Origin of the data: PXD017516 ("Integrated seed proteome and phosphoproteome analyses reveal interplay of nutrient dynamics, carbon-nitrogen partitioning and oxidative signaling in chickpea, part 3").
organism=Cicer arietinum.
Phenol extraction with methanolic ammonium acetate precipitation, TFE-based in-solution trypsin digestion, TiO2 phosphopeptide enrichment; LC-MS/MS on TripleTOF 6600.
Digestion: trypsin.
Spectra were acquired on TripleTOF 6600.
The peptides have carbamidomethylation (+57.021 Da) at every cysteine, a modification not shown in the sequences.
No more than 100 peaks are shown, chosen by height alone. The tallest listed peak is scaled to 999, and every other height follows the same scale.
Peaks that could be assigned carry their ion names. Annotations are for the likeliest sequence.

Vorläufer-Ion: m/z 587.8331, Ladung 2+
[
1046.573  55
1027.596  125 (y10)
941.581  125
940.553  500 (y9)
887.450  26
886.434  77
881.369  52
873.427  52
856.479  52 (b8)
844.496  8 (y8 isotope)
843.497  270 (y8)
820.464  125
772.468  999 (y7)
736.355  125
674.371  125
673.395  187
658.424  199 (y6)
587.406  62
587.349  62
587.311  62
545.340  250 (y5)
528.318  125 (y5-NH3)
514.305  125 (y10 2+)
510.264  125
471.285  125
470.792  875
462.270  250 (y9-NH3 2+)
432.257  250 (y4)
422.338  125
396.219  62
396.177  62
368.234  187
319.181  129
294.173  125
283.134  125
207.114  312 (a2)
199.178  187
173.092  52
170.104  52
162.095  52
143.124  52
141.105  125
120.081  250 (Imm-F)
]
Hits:
#1 FSPANLILGSR (prob. 0.99)
PTMs: none | Precursor mass error: +0.9 ppm | Matched intensity: 51% | Backbone bonds with an ion: 8 of 10 | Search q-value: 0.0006 | Protein's organism: Cicer arietinum | Residues the ladder does not order: G9-R11